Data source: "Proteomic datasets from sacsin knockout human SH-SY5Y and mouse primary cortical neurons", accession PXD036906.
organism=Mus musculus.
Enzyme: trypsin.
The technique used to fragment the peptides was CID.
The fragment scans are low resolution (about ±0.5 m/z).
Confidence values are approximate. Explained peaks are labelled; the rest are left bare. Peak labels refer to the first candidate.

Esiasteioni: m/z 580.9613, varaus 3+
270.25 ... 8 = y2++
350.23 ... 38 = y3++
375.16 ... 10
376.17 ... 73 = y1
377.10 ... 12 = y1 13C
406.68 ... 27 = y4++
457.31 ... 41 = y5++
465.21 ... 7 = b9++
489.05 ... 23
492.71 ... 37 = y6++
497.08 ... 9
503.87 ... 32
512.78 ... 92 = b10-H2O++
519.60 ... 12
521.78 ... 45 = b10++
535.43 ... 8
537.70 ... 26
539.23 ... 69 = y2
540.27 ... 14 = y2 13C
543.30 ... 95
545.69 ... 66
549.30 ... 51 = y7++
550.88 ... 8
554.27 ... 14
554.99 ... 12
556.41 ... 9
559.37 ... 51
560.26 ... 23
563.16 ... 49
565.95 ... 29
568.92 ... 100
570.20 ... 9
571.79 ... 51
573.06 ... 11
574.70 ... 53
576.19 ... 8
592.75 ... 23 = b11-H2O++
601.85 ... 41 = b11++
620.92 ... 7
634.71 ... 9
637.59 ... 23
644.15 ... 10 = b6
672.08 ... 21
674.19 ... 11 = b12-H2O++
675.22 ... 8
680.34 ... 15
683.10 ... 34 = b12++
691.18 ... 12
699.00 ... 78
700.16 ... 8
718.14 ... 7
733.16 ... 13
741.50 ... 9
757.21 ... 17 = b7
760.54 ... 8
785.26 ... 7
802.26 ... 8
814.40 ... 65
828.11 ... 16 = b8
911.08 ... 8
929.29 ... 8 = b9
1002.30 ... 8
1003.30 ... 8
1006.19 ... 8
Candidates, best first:
- EESPSNLATLC(+57.02)YK(+229.16) 0.99
Mods: carbamidomethylation on C11 and a TMT 6/10/11-plex tag on K13
Formula: C72[13C]4H122N17[15N]O26S
Bond coverage: 7 of 12
Protein: Protein HID1 (Hid1, Q8R1F6)